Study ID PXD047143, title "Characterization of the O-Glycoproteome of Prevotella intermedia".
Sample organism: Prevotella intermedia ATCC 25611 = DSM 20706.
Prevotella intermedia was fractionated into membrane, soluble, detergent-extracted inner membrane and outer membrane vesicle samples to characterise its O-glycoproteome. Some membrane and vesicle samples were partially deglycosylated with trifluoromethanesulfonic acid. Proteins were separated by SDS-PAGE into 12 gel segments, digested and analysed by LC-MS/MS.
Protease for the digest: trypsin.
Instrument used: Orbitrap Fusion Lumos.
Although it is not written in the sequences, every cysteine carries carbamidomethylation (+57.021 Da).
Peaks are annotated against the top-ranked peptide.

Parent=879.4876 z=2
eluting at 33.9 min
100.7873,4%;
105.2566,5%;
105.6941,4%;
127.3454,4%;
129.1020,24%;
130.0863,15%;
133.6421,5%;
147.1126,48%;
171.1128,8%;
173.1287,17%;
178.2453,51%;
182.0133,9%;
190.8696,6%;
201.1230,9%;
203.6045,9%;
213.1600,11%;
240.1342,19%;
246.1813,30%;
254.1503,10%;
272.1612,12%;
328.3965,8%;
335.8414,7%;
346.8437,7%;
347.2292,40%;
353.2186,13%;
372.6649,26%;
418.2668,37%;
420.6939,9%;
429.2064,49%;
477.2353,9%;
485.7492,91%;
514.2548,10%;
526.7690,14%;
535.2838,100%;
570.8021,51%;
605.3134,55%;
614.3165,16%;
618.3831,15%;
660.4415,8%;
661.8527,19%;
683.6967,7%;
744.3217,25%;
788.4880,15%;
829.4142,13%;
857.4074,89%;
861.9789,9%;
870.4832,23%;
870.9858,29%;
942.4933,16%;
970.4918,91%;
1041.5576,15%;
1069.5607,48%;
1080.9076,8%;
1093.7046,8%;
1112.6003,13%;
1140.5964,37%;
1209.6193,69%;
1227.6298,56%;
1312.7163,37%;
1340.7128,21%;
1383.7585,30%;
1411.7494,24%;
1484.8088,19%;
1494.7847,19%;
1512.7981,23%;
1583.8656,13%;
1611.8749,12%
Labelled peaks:
  147.1126 y1 +K
  246.1813 y2 +V
  347.2292 y3 +T
  418.2668 y4 +A
  618.3831 y6 +SI
  788.4880 y8 +VA
  744.3217 b6
  857.4074 b7 +I
  970.4918 b8 +I
  485.7492 b8++
  1069.5607 b9 +V
  535.2838 b9++
  1140.5964 b10 +A
  570.8021 b10++
  1227.6298 b11 +S
  614.3165 b11++
  1340.7128 b12 +I
  1411.7494 b13 +A
  1512.7981 b14 +T
  1611.8749 b15 +V
  129.1020 y1-H2O
  130.0863 y1-NH3
  1583.8656 y15-H2O
  477.2353 b8-NH3++
  526.7690 b9-NH3++
  1209.6193 b11-H2O
  605.3134 b11-H2O++
  661.8527 b12-H2O++
  1494.7847 b14-H2O
  829.4142 a7
  942.4933 a8
  1041.5576 a9
  1112.6003 a10
  1312.7163 a12
  1383.7585 a13
  1484.8088 a14
  870.4832 parent-H2O++
  171.1128 internal VA
  173.1287 internal SI-CO
  201.1230 internal SI
  213.1600 internal IV
  254.1503 internal ASI-H2O
  272.1612 internal ASI
  870.9858 parent-H2O++ isotope
Plausible peptides:
#1 RNCNQAIIVASIATVK [almost certain, 99%]
Modifications: only the fixed ones
Chemical formula: C74H132N24O23S
Calculated monoisotopic mass: 1756.9618 Da
Error: -0.6 ppm
Matched intensity: 83%
Bonds covered: 10 of 15
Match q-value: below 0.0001
Precursor neutral mass: 1756.961 Da
Stretches of unproven order: R1-A6